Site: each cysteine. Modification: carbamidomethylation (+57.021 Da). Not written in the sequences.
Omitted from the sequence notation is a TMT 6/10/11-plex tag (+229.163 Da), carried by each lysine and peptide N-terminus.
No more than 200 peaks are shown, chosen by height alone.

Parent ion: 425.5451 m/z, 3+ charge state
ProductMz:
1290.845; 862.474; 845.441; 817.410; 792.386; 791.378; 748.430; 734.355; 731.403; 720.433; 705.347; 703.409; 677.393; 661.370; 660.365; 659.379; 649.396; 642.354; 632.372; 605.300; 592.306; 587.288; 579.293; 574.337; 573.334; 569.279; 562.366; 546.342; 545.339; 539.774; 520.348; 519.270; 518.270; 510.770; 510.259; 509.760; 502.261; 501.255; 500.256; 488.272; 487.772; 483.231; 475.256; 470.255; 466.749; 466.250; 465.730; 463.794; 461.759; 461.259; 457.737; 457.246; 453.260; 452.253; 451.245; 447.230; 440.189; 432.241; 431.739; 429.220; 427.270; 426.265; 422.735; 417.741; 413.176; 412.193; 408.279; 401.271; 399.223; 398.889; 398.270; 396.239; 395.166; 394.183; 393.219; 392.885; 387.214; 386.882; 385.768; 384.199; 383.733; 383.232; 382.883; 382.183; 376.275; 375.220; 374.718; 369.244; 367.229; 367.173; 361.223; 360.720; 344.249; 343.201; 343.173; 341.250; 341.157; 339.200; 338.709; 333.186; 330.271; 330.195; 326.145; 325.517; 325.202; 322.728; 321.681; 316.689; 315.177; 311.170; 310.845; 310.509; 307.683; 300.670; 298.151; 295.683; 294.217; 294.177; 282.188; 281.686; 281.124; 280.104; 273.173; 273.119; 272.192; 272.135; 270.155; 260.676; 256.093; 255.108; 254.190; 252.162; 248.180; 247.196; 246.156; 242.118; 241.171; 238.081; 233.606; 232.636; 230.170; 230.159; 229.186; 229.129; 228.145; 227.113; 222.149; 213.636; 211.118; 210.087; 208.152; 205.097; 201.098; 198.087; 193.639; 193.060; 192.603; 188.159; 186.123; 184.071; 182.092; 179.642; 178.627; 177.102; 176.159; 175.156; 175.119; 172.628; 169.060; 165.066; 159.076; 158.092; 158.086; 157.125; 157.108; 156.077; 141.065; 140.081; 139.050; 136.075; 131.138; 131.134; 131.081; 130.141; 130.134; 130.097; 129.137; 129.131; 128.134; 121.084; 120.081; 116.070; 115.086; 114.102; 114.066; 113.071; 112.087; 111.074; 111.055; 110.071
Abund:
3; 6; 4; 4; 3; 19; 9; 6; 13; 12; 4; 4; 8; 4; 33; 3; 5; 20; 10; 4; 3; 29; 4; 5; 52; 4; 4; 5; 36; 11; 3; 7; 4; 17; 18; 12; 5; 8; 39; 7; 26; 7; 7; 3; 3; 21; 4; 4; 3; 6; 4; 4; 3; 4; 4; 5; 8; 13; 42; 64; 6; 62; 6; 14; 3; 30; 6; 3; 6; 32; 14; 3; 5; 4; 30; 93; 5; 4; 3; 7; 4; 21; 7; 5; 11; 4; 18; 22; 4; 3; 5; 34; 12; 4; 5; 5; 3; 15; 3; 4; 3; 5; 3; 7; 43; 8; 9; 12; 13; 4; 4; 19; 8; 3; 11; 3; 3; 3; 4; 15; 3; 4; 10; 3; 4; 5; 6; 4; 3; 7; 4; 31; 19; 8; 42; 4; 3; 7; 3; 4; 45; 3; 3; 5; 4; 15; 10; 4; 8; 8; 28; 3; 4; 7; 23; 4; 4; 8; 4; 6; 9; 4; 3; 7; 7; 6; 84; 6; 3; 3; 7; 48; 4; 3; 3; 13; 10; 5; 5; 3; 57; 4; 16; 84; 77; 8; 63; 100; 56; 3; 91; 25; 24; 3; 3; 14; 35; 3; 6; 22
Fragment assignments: 175.119 -> y1 +R, 246.156 -> y2 +A, 193.639 -> b1(2+) +R, 222.149 -> b2(2+) +G, 295.683 -> b3(2+) +F, 677.393 -> b4 +S, 339.200 -> b4(2+), 748.430 -> b5 +A, 374.718 -> b5(2+), 862.474 -> b6 +N, 431.739 -> b6(2+), 157.108 -> y1-H2O, 158.092 -> y1-NH3, 228.145 -> y2-H2O, 229.129 -> y2-NH3, 315.177 -> y3-H3PO4, 429.220 -> y4-H3PO4, 500.256 -> y5-H3PO4, 587.288 -> y6-H3PO4, 734.355 -> y7-H3PO4, 791.378 -> y8-H3PO4, 213.636 -> b2-NH3(2+), 573.334 -> b3-NH3, 659.379 -> b4-H2O, 660.365 -> b4-NH3, 330.195 -> b4-H2O(2+), 731.403 -> b5-NH3, 845.441 -> b6-NH3, 422.735 -> b6-H2O(2+), 466.250 -> b7-H3PO4(2+), 562.366 -> a3, 649.396 -> a4, 720.433 -> a5, 392.885 -> prec-H3PO4(3+), 131.081 -> int SA-CO, 141.065 -> int SA-H2O, 159.076 -> int SA, 177.102 -> int GF-CO, 205.097 -> int GF, 255.108 -> int SAN-H2O, 273.119 -> int SAN, 112.087 -> R-NH3 immonium, 120.081 -> F immonium, 230.170 -> whole tag, 128.134 -> tag reporter, 129.131 -> tag reporter, 129.137 -> tag reporter, 130.134 -> tag reporter, 130.141 -> tag reporter, 131.134 -> tag reporter, 131.138 -> tag reporter, 121.084 -> F immonium M+1, 375.220 -> b5(2+) M+1, 393.219 -> prec-H3PO4(3+) M+1, 432.241 -> b6(2+) M+1, 466.749 -> b7-H3PO4(2+) M+1, 501.255 -> y5-H3PO4 M+1, 502.261 -> y5-H3PO4 M+2, 574.337 -> b3-NH3 M+1, 661.370 -> b4-NH3 M+1, 792.386 -> y8-H3PO4 M+1
ID: RGFSANS[Phospho]AR
Confidence: very high, 99%
Modifications: phosphorylation on S7; Cleavages seen: 8 of 8; Observed mass: 1273.613 Da

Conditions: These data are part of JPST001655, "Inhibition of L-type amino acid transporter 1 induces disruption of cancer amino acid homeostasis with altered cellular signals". Taxonomy: Homo sapiens. Experimental condition: material: biliary tract cancer cells; strain: KKU-213; time: 30 min; extract: Fe(III)-IMAC phosphopeptide enrichment. The protein sample was treated with trypsin for digestion. Run on Q Exactive.